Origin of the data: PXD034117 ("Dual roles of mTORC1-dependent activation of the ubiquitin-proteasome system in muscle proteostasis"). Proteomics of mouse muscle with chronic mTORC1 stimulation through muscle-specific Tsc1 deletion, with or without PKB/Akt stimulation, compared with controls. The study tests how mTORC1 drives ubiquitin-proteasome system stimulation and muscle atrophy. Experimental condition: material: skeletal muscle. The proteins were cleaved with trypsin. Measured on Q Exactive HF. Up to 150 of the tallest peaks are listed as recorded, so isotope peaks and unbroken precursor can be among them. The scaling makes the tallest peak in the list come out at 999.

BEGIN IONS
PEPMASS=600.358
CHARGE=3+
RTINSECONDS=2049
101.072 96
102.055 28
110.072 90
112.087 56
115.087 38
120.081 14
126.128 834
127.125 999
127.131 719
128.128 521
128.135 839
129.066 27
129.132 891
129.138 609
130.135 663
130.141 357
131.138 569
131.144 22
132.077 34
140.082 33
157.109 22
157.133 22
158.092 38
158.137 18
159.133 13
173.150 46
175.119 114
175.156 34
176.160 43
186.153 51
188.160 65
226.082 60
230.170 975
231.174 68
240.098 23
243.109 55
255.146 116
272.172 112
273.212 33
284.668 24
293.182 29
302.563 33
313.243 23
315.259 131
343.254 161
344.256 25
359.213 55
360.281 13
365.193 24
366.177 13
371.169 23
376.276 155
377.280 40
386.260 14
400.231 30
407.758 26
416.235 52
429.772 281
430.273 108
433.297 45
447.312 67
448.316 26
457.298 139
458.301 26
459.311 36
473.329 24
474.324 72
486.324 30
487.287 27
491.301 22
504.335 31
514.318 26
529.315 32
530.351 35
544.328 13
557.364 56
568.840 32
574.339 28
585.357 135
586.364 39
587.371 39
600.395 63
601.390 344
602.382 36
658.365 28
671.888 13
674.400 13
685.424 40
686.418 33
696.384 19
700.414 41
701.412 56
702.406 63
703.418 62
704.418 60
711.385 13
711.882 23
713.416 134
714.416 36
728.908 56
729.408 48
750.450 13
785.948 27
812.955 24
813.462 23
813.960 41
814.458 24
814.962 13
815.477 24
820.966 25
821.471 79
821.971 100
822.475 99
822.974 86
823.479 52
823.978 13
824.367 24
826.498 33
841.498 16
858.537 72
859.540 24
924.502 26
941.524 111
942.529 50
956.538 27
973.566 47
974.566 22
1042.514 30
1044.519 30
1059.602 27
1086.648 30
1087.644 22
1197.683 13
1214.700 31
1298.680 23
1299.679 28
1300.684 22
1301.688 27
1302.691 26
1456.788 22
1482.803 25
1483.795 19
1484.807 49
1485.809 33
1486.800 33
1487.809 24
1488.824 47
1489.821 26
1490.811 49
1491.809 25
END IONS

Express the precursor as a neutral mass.
Using (m/z − 1.00728) × 3, the mass is 1798.052 Da.

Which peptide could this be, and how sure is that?
#1 (tmt)-INQQLDTK(tmt)QPR - very high

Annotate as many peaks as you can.
mz,ion
101.072,Q immonium
112.087,R-17 immonium
126.128,reporter
127.125,reporter
127.131,reporter
128.128,reporter
128.135,reporter
129.132,reporter
129.138,reporter
130.135,reporter
130.141,reporter
131.138,reporter
131.144,reporter
157.109,y1-18
158.092,y1-17
175.119,y1
230.170,intact tag
231.174,intact tag 13C
255.146,y2-17
272.172,y2
315.259,a1
343.254,b1
344.256,b1 13C
371.169,internal-NQQ
400.231,y3
429.772,y5^2+
430.273,y5^2+ 13C
457.298,b2
458.301,b2 13C
487.287,y6^2+
557.364,a3
574.339,internal-DTK(tmt)
585.357,b3
586.364,b3 13C
587.371,internal-TK(tmt)Q
671.888,y9^2+
685.424,a4
696.384,b4-17
700.414,b8^2+
713.416,b4
714.416,b4 13C
728.908,y10^2+
729.408,y10^2+ 13C
826.498,b5
858.537,y5
859.540,y5 13C
924.502,b6-17
941.524,b6
942.529,b6 13C
956.538,y6-17
973.566,y6
974.566,y6 13C
1086.648,y7
1087.644,y7 13C
1197.683,y8-17
1214.700,y8

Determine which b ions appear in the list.
b1, b2, b3, b4, b5, b6 and b8.

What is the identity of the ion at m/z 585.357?
At m/z 585.357: b3, corresponding to the first 3 residues (INQ), charge 1+.

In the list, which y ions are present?
y1, y2, y3, y5, y6, y7, y8, y9 and y10.

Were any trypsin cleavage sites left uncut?
1, namely after K8.